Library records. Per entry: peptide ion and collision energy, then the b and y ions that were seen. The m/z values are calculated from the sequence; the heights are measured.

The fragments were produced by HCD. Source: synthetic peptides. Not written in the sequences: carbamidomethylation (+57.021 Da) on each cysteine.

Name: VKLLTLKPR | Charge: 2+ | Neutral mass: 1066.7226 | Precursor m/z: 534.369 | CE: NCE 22
175.119 (5.1) [y1]
228.171 (45.9) [b2]
272.172 (17.1) [y2]
307.703 (4.3) [y5 2+]
341.255 (22.0) [b3]
400.267 (18.6) [y3]
420.787 (65.2) [y7 2+]
454.339 (14.0) [b4]
484.834 (46.2) [y8 2+]
513.351 (27.2) [y4]
555.386 (5.9) [b5]
614.398 (48.6) [y5]
668.471 (13.7) [b6]
727.482 (60.6) [y6]
796.565 (14.2) [b7]
840.567 (100.0) [y7]
$$$$

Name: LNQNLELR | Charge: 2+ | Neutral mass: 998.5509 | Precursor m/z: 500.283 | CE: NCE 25
175.119 (42.0) [y1]
228.134 (69.1) [b2]
288.203 (44.7) [y2]
356.193 (19.4) [b3]
386.719 (34.8) [y6 2+]
417.246 (47.3) [y3]
443.741 (50.5) [y7 2+]
530.330 (28.2) [y4]
644.373 (67.2) [y5]
772.431 (100.0) [y6]
886.474 (29.9) [y7]
$$$$

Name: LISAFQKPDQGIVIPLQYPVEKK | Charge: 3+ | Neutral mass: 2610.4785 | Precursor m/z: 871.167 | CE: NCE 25
147.113 (2.8) [y1]
227.175 (18.4) [b2]
275.208 (4.8) [y2]
314.207 (6.1) [b3]
385.245 (4.4) [b4]
446.250 (1.1) [y7 2+]
502.792 (0.6) [y8 2+]
532.313 (5.0) [b5]
551.319 (67.8) [y9 2+]
564.806 (0.9) [b10 2+]
593.317 (18.2) [b11 2+]
600.372 (13.0) [y5]
607.861 (15.2) [y10 2+]
649.859 (29.1) [b12 2+]
657.395 (5.5) [y11 2+]
660.372 (8.3) [b6]
699.393 (35.7) [b13 2+]
755.935 (7.1) [b14 2+]
763.435 (7.3) [y6]
788.466 (5.9) [b7]
806.477 (1.1) [y14 2+]
891.493 (5.7) [y7]
912.517 (5.6) [y16 2+]
976.564 (3.5) [y17 2+]
1000.546 (2.0) [b9]
1004.578 (3.5) [y8]
1006.564 (1.0) [b18 2+]
1040.594 (3.3) [y18 2+]
1101.630 (100.0) [y9]
1104.625 (2.0) [b20 2+]
1114.128 (4.2) [y19 2+]
1128.605 (2.5) [b10]
1185.626 (10.1) [b11]
1193.162 (18.6) [y21 2+]
1214.714 (12.4) [y10]
1298.710 (8.5) [b12]
1313.783 (9.3) [y11]
1397.779 (9.8) [b13]
1510.863 (11.2) [b14]
1824.027 (0.7) [y16]
$$$$

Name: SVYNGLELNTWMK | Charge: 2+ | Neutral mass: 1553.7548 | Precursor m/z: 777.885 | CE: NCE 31
147.113 (31.1) [y1]
187.108 (56.2) [b2]
278.153 (21.6) [y2]
350.171 (16.4) [b3]
464.233 (37.2) [y3]
565.280 (34.4) [y4]
679.323 (44.4) [y5]
792.407 (53.9) [y6]
921.450 (100.0) [y7]
1034.534 (28.9) [y8]
1091.537 (99.3) [b10]
1091.555 (99.3) [y9]
1205.598 (49.7) [y10]
1368.662 (39.2) [y11]
$$$$